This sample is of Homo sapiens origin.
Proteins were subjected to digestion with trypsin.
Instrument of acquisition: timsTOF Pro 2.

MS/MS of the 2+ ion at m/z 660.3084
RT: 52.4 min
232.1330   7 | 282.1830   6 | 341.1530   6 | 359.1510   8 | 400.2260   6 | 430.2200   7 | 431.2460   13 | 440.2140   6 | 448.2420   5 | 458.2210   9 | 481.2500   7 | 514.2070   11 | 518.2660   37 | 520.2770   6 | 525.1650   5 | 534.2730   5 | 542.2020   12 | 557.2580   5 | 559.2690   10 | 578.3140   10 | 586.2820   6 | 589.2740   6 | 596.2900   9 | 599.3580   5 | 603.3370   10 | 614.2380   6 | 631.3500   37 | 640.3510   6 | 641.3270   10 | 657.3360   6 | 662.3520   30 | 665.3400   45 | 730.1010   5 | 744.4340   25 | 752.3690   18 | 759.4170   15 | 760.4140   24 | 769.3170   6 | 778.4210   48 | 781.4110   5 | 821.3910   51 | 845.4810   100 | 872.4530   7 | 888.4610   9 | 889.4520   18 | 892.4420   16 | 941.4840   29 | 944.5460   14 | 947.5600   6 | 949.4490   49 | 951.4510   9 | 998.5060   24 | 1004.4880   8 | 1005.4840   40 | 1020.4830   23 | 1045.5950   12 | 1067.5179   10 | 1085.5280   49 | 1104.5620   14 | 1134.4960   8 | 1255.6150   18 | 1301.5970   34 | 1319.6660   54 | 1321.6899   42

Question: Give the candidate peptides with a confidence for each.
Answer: SM[Oxidation]SGYLSGFQAR (prob. 0.99)

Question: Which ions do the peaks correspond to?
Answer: y10-H2O²⁺ (534.27), b5 (542.20), y5 (578.31), y6 (665.34), y7-H2O (760.41), y7 (778.42), y8 (941.48), y9 (998.51), y10-H2O (1067.52), y10 (1085.53)